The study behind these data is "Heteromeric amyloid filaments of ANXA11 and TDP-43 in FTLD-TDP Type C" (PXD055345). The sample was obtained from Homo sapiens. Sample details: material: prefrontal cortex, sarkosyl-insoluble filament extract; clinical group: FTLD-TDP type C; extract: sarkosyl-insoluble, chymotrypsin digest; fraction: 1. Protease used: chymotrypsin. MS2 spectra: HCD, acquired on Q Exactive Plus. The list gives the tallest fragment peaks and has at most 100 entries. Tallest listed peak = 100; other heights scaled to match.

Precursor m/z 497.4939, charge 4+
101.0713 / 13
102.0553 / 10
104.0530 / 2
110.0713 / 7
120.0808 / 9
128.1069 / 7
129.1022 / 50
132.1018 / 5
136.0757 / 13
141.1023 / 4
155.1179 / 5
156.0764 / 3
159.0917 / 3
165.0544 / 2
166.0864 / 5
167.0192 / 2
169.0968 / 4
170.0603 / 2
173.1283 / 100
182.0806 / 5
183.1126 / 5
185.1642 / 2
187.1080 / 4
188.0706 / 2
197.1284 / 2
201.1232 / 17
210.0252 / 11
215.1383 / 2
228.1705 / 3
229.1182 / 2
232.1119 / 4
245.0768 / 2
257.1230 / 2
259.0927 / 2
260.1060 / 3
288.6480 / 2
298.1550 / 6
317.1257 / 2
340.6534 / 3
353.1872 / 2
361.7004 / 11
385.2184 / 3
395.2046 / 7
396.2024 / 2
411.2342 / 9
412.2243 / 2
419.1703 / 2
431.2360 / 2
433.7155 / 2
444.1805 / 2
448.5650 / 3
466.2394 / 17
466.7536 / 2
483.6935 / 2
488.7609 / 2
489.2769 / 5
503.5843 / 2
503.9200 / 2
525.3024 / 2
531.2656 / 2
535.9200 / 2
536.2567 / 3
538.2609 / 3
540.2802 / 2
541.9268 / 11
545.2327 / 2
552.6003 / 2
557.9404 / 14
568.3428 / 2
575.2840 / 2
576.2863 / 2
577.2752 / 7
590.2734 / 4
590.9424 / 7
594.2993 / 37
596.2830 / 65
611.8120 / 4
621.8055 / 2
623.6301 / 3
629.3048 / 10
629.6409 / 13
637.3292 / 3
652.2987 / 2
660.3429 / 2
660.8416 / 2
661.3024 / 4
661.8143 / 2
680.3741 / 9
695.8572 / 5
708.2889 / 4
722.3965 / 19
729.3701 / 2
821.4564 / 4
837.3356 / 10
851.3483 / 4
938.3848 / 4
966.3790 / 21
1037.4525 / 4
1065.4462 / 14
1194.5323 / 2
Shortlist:
#1 TVDGRDTYEEVKQAGRY 0.99
Monoisotopic mass: 1985.9443 Da
Share of listed intensity explained: 56%
Bonds covered: 12 of 16
From protein: Ethanolamine-phosphate cytidylyltransferase (PCYT2, Q99447)
Position in protein: 119-135
Taxon: Homo sapiens
Residues whose order the peaks leave open: G4-T7, G15-R16
Identified fragments: imm. Q 101.07, imm. E 102.06, imm. Y 136.08, a(2) 173.13, y(1) 182.08, b(2)-H2O 183.11, b(2) 201.12, int. VK 228.17, int. EV 229.12, int. QAG 257.12, int. EE 259.09, y(6)-NH3(2+) 353.19, y(6)(2+) 361.70, int. KQAG 385.22, y(3) 395.20, y(7)(2+) 411.23, int. DGRD 444.18, y(4) 466.24, y(8)-H2O(2+) 466.75, y(9)-H2O(2+) 531.27, y(9)(2+) 540.28, y(14)(3+) 557.94, y(5)-NH3 577.28, y(5) 594.30, y(15)(3+) 596.28, y(10)(2+) 621.81, y(16)(3+) 629.30, y(16)(3+)+i 629.64, y(6) 722.40, y(7) 821.46, b(9) 1037.45